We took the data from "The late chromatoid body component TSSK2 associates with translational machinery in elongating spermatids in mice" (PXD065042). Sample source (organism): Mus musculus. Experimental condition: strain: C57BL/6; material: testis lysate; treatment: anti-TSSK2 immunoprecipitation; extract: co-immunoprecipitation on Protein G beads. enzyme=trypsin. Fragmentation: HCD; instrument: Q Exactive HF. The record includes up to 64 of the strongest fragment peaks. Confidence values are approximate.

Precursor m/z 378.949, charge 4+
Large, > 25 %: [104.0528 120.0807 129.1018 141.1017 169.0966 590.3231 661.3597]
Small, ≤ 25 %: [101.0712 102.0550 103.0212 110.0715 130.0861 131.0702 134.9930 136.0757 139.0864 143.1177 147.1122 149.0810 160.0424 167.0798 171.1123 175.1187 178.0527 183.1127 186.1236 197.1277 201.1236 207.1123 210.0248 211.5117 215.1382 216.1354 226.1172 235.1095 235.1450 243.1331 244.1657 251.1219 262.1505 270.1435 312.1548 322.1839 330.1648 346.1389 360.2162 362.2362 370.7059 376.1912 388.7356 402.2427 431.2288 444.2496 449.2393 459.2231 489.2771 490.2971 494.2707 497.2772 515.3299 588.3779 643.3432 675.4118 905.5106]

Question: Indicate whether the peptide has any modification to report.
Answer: No, nothing to report.

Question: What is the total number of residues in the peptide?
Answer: 14 residues in total.

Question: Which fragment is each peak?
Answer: y1 +K (147.11), y3 +SK (362.24), y5 +GA (490.30), y7 +GK (675.41), y8++ +T (388.74), y9 +E (905.51), b2 +LE (243.13), b3 +S (330.16), y1-H2O (129.10), y1-NH3 (130.09), y9-H2O++ (444.25), b3-H2O (312.15), b4-H2O (459.22), a2 (215.14), Imm-E (102.06), Imm-M (104.05), Imm-F (120.08)

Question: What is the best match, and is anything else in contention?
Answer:
1. LESFMETGKGASKK, high

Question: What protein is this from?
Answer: Interferon-inducible double-stranded RNA-dependent protein kinase activator A (Prkra, Q9WTX2), residues 165 to 178.